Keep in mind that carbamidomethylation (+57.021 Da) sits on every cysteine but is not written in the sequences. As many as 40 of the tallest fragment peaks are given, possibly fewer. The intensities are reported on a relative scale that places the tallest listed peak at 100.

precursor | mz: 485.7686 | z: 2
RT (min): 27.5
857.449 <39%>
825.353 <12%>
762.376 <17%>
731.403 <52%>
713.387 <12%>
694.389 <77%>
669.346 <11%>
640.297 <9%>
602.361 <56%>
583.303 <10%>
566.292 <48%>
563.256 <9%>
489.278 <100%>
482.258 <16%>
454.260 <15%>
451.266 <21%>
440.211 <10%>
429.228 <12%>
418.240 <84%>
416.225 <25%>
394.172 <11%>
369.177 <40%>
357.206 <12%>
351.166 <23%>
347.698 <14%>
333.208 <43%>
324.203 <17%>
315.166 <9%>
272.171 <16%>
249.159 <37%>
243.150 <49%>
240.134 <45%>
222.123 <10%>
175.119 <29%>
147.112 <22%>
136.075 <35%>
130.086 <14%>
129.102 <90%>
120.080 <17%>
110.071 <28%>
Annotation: 489.278 y5 | 418.240 y4 | 602.361 y6 | 731.403 y7 | 240.134 b2 | 369.177 b3 | 175.119 y1 | 351.166 b3-H2O | 482.258 b4 | 713.387 y7-H2O | 222.123 b2-H2O | 315.166 int. AGSV
Proposed sequence: [-17.0265]-QKELAGSVR [99%]
Modifications: cyclisation to pyroglutamate on the N-terminus; Chemical formula: C41H71N13O14; Intensity explained: 40%; Protein: Testis-expressed protein 2 (TEX2, Q8IWB9); Location: 761-769; Species: Homo sapiens; Order not shown by the fragments: Q1-K2, G6-V8

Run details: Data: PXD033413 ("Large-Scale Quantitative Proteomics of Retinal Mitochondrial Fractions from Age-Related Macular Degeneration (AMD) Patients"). The material is from Homo sapiens. Sample details: material: retinal pigment epithelium, organelle-enriched fraction; clinical group: early AMD (Minnesota Grading System stage 2). The enzyme used for digestion was trypsin. MS used: Orbitrap Fusion Lumos.